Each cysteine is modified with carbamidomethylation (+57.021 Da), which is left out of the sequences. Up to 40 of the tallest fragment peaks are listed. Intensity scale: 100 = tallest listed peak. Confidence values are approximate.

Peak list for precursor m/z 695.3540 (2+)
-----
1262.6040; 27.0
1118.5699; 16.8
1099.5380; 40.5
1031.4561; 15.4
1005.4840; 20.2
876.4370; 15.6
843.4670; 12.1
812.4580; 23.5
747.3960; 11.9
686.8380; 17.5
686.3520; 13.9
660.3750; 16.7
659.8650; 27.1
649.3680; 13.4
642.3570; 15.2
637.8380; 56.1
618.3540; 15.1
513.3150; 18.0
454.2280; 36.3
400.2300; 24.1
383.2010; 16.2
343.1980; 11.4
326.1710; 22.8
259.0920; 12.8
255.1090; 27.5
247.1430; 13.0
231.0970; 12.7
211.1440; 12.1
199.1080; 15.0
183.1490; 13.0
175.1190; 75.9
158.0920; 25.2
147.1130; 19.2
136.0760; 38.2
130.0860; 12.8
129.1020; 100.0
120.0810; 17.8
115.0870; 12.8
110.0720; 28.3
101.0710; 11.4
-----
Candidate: DRIEEETSALAR
Probability: 99%
Competing matches: none in contention
PTMs: none
Formula: C56H96N18O23
Calculated mass: 1388.6896 Da
Protein: Vesicle-mediated transporter (NCU01878, Q7SHC8)
Precursor neutral mass: 1388.693 Da
Peaks accounted for: y1-NH3+ (158.0920), y1+ (175.1190), b2-NH3+ (255.1090), int SALA (343.1980), y6+ (618.3540), y11++ (637.8380), precursor-H2O++ (686.3520), precursor-NH3++ (686.8380), y7+ (747.3960), y8+ (876.4370), y9+ (1005.4840), b9+ (1031.4561), y10+ (1118.5699)

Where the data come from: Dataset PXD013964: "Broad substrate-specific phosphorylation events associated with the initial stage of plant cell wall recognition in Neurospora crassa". This one is from Neurospora crassa. The sample: strain: FGSC 2489; genotype: wild type; medium: Vogel's salts, pre-grown on 2% sucrose; treatment: glucomannodextrins; dose: 2 mM; time: 2 minute. The protease here was trypsin. Tandem mass spectra were obtained on Q Exactive.